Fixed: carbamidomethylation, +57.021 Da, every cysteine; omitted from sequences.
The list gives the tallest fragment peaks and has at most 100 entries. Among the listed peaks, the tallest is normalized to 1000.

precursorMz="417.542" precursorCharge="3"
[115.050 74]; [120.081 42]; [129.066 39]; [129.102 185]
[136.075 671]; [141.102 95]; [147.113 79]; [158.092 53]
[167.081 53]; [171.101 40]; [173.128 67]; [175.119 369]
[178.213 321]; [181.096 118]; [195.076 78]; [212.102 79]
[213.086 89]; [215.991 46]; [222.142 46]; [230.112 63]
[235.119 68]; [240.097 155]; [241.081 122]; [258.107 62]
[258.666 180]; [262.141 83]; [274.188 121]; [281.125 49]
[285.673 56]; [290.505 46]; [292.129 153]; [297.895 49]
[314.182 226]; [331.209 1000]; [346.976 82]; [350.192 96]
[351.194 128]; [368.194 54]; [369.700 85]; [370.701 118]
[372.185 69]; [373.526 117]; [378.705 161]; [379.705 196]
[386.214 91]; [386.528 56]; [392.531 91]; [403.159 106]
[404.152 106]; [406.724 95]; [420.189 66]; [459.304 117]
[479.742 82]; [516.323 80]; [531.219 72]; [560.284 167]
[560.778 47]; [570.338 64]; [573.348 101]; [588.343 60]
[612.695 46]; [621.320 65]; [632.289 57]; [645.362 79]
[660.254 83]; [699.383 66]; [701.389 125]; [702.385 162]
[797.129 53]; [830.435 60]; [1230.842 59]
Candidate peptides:
1) QEYQEK[+114.0429]GVR - 99%
Mods: a diglycine remnant of ubiquitin on K6
Chemical formula: C52H83N17O19
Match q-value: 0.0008
Protein: Actin-related protein 2 (ACTR2, P61160)
Measured neutral mass: 1249.604 Da
Stretches of unproven order: Q1-E2
Fragment matches: Imm-Y 136.075, y1-NH3 158.092, y1 175.119, a2 230.112, b2-H2O 240.097, b2-NH3 241.081, b2 258.107, y2 274.188, int(YQ) 292.129, y3-NH3 314.182, y3 331.209, int(EK[+114.0429]) 372.185, b3-H2O 403.159, b3-NH3 404.152, y6-H2O++ 406.724, b4-H2O 531.219, y4 573.348, b5-H2O 660.254, y5 702.385, y6 830.435

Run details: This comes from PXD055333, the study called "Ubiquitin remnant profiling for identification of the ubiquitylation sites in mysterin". The origin of the sample is Homo sapiens. Recorded for this sample: strain: HEK293T; material: cells; genotype: mysterin RZ finger mutant (H4509A) overexpression; extract: K-ε-GG ubiquitin remnant peptide enrichment. Enzyme: trypsin. Spectra were acquired by HCD fragmentation; the instrument was Orbitrap Fusion Lumos.